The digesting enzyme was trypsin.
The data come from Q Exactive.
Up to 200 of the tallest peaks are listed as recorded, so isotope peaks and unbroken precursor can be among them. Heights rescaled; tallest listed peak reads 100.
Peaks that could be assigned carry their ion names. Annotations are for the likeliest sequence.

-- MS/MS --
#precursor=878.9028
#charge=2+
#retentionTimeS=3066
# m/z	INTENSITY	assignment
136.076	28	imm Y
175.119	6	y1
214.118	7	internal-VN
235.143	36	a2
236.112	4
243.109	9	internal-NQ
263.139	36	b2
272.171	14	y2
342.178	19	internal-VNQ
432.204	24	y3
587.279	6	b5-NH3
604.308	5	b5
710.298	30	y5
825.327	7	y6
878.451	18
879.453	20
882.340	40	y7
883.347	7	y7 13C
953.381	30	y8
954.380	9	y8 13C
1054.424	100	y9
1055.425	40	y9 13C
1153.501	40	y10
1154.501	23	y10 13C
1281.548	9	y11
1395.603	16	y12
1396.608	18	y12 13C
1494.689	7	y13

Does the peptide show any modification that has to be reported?
Modified: yes (carbamidomethylation on C13).

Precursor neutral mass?
1755.791 Da, which is the difference m/z − 1.00728 multiplied by 2.

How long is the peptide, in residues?
Residue count: 15.

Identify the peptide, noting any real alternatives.
YVVNQVTAGDYDC(cam)PR (confident)

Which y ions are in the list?
y1, y2, y3, y5, y6, y7, y8, y9, y10, y11, y12 and y13.

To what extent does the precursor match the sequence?
Using the theoretical m/z of 878.9016, one obtains an error of +1.4 ppm.

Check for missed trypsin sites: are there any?
Count: 0.